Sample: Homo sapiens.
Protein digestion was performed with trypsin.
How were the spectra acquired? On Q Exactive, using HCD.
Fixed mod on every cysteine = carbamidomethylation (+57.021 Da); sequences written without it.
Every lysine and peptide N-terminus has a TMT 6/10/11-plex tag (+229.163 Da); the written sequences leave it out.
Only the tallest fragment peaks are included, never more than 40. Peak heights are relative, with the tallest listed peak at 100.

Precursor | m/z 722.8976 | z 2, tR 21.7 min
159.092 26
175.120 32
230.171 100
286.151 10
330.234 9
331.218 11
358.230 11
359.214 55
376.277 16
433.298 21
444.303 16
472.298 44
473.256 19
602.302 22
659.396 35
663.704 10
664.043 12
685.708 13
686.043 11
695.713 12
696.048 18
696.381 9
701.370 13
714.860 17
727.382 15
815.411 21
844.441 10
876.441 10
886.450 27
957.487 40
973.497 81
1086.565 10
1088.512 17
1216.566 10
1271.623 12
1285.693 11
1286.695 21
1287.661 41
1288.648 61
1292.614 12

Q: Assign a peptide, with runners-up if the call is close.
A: ELPGCPEGK 99%

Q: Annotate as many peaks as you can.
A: [(376.277, "y1"), (433.298, "y2"), (659.396, "y4"), (876.441, "y6"), (973.497, "y7"), (1086.565, "y8"), (359.214, "b1"), (472.298, "b2"), (331.218, "a1"), (444.303, "a2"), (230.171, "whole tag")]

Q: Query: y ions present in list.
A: y1, y2, y4, y6, y7 and y8.

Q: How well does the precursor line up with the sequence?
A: That is an error of +0.6 ppm, since the calculated m/z is 722.8971.